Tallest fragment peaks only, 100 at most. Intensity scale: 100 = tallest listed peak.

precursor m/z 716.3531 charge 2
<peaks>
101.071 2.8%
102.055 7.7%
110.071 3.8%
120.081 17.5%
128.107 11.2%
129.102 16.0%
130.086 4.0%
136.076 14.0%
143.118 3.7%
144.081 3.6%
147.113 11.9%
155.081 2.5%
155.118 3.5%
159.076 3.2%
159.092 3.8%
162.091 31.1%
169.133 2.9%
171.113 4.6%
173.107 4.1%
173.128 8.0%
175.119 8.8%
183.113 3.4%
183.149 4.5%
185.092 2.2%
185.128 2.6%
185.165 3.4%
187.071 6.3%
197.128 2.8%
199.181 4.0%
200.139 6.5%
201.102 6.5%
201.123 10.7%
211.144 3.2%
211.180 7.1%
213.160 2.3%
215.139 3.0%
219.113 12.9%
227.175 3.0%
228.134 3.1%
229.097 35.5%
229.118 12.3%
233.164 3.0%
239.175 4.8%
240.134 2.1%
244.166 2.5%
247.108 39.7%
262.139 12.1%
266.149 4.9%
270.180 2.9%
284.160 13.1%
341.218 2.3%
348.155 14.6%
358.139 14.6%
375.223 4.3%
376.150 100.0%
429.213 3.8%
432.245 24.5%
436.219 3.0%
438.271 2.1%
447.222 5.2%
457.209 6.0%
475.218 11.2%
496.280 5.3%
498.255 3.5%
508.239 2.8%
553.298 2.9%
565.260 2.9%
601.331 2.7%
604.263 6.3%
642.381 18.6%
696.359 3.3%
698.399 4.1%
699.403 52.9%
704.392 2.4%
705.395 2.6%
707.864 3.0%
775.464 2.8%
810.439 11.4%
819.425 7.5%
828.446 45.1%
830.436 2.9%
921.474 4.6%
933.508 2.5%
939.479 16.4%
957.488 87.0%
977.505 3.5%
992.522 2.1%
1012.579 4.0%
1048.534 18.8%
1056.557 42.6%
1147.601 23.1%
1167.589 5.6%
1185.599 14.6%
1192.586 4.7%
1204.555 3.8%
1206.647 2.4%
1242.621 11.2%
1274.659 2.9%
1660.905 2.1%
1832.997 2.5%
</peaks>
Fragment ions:
* 147.113 = y1+
* 262.139 = y2+
* 375.223 = y3+
* 432.245 = y4+
* 642.381 = y6+
* 699.403 = y7+
* 828.446 = y8+
* 957.488 = y9+
* 1056.557 = y10+
* 1185.599 = y11+
* 1242.621 = y12+
* 247.108 = b2+
* 376.150 = b3+
* 475.218 = b4+
* 604.263 = b5+
* 129.102 = y1-H2O+
* 130.086 = y1-NH3+
* 810.439 = y8-H2O+
* 939.479 = y9-H2O+
* 1167.589 = y11-H2O+
* 229.097 = b2-H2O+
* 358.139 = b3-H2O+
* 457.209 = b4-H2O+
* 162.091 = a1+
* 219.113 = a2+
* 348.155 = a3+
* 447.222 = a4+
* 143.118 = internal LG-CO
* 155.081 = internal GP
* 159.076 = internal GE-CO
* 171.113 = internal LG
* 183.149 = internal PL-CO
* 187.071 = internal GE
* 201.123 = internal EV-CO
* 211.144 = internal PL
* 229.118 = internal EV
* 496.280 = internal PLGLD
* 102.055 = imm. E
* 120.081 = imm. F
Possible sequences:
#1 [+42.0106]-FGEVEEGPLGLDK - 80%

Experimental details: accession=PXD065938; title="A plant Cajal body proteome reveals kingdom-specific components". Source species: Nicotiana benthamiana. Conditions of this sample: material: leaf nuclear fractions and isolated Cajal bodies; extract: fluorescence-activated sorted nuclei and particles, crosslink reversed; method: label-free, Orbitrap Exploris 480, top20 HCD; pooled peak list. For digestion, trypsin was used. Fragment m/z values are singly charged equivalents where a charge could be assigned, and as recorded otherwise.